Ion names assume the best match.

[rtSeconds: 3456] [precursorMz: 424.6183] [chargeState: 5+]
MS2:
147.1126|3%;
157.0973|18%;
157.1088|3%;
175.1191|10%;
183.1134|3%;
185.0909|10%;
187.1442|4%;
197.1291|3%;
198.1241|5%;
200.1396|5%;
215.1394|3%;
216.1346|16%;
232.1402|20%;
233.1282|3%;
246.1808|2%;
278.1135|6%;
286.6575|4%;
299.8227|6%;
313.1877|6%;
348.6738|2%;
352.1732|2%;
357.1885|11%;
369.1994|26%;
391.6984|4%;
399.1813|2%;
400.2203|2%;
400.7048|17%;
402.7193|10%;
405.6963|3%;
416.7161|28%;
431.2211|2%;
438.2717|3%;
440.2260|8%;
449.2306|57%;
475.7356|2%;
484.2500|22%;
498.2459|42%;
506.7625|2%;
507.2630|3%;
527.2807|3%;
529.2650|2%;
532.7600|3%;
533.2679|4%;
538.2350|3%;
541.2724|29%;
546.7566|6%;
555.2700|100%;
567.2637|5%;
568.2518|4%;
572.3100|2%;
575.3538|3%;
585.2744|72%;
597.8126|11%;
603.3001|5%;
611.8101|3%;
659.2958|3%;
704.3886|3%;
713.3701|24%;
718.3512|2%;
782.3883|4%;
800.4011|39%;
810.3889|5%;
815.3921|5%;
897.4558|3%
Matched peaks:
175.1191	y1+ +R
232.1402	y2+ +G
369.1994	y3+ +H
498.2459	y4+ +E
585.2744	y5+ +S
713.3701	y6+ +K
357.1885	y6++
800.4011	y7+ +S
400.7048	y7++
897.4558	y8+ +P
449.2306	y8++
299.8227	y8+++
572.3100	b4+
286.6575	b4++
416.7161	b6++ +PY
555.2700	b8++ +YN
611.8101	b9++ +L
157.1088	y1-H2O+
352.1732	y3-NH3+
567.2637	y5-H2O+
568.2518	y5-NH3+
348.6738	y6-NH3++
782.3883	y7-H2O+
391.6984	y7-H2O++
440.2260	y8-H2O++
399.1813	b3-NH3+
815.3921	b6-NH3+
546.7566	b8-NH3++
603.3001	b9-NH3++
157.0973	internal PS-CO
185.0909	internal PS
198.1241	internal SK-H2O
216.1346	internal SK
278.1135	internal YN
313.1877	internal PSK
400.2203	internal PSKS
529.2650	internal PSKSE
Peptide call: RQMRPYYNLPSKSEHGR (prob. 0.99)
Mods: none; Formula: C91H143N31O26S; Theoretical neutral mass: 2118.0541 Da; Precursor mass error: +0.5 ppm; Share of listed intensity explained: 80%; From protein: Uncharacterized protein (LtaPh_3535400, A0A640KU25); Observed mass: 2118.055 Da

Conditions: The study's record names Leishmania tarentolae and Trypanosoma cruzi cruzi. Peptides were produced with trypsin as the protease. Precursors were fragmented using HCD; instrument: Q Exactive.